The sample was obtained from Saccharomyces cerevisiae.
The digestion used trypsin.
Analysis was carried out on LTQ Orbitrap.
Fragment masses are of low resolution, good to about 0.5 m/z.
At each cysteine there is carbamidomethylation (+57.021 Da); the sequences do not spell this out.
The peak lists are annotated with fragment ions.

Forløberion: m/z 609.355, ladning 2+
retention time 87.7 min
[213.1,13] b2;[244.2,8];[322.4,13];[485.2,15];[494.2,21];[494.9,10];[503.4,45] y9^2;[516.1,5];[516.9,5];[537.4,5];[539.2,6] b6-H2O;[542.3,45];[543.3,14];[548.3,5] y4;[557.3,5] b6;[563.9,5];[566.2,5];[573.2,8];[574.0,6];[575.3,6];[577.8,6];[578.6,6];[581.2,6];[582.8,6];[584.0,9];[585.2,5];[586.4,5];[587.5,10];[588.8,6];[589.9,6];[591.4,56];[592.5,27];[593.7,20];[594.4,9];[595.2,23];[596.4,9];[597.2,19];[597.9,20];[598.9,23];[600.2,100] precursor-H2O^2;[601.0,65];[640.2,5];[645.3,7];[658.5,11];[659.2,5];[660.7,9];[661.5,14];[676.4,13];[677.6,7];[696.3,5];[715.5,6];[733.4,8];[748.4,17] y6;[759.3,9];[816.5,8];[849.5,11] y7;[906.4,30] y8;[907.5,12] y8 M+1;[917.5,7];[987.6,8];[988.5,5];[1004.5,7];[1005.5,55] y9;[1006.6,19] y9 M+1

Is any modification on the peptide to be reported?
Yes. Modification entry: a heavy SILAC label on R11.

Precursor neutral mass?
1216.695 Da, where the mass equals 2 times (m/z − 1.00728).

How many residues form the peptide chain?
Its length is 11 residues.

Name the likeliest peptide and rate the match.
{"VIVGTSLGYFR[Label:13C(6)]": 0.99}

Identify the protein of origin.
DNA polymerase alpha-binding protein (CTF4, Q01454), residues 588 to 598.

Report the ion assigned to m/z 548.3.
The ion y4 accounts for m/z 548.3: the last 4 residues (GYFR), charge 1+.

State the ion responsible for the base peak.
The peak at m/z 600.2 is the ion precursor-H2O^2, which here means the whole peptide after loss of water.

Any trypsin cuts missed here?
It has none.